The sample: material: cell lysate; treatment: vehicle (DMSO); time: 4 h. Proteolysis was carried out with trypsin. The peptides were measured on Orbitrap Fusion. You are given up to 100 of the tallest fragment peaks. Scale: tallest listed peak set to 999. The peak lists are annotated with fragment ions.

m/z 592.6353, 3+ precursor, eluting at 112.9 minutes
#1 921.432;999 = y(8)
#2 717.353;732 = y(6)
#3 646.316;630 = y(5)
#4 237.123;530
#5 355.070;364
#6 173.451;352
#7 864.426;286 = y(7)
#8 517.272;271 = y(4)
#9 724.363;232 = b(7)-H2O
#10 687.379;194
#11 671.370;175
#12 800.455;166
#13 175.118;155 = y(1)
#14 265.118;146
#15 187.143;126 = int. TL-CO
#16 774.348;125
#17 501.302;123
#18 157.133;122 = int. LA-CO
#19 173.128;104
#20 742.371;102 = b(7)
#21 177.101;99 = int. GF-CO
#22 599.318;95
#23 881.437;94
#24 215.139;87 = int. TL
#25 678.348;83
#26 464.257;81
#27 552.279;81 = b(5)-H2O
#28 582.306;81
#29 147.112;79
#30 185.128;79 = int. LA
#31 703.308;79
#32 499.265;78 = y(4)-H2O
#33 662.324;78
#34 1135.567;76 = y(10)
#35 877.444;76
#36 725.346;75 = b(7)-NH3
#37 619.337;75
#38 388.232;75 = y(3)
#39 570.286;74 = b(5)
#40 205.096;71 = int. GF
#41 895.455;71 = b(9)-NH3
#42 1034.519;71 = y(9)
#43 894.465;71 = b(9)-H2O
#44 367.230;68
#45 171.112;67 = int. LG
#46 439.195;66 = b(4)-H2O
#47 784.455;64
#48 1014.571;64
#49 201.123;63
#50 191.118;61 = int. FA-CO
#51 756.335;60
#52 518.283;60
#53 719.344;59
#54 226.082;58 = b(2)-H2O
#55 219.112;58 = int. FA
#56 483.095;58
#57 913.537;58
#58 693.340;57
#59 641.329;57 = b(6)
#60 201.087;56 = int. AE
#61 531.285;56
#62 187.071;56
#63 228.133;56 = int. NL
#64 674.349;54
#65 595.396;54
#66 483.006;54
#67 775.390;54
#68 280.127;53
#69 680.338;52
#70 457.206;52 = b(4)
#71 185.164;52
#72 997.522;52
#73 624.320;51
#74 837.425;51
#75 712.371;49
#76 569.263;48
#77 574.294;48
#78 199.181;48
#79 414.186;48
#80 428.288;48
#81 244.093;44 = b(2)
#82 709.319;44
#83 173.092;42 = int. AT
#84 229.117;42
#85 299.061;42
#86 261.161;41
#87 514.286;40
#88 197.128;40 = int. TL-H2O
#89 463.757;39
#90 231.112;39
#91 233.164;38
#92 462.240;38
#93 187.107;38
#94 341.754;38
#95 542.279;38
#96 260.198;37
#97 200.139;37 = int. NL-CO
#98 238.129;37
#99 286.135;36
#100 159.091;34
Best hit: ENVNLATLGFAEENVR
ID confidence: 99%
Close rivals: none in contention
Mods: none
Chemical formula: C76H122N22O27
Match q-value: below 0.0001
Neutral mass: 1774.884 Da